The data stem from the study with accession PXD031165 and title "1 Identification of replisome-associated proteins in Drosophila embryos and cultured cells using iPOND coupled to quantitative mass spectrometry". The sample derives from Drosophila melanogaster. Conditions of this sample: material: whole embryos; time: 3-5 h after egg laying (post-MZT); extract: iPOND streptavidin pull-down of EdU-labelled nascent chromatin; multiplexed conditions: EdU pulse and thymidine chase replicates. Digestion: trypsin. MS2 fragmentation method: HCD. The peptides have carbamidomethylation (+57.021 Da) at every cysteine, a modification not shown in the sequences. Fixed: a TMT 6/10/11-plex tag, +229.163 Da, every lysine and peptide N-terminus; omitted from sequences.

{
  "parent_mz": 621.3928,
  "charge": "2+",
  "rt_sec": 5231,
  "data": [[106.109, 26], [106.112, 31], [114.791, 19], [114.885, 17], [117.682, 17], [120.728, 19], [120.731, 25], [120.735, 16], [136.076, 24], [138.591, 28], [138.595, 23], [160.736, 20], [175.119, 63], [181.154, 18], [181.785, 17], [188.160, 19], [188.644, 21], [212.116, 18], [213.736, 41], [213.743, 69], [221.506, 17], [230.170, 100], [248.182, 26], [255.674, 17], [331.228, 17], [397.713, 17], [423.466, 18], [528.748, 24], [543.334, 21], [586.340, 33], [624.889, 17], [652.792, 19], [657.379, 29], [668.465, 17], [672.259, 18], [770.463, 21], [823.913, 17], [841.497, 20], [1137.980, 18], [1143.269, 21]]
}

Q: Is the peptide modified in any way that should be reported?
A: No, none to report.

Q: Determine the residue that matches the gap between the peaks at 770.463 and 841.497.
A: Peak-to-peak difference 71.034; matches alanine (A), residue mass 71.037.

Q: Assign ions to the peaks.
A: 175.119 y1; 230.170 intact tag; 586.340 b3; 657.379 b4; 770.463 b5; 841.497 b6

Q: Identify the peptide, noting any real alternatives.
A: LDQAIALLR
ID confidence: secure, 98%

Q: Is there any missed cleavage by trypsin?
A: Missed sites: 0.

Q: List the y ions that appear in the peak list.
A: y1.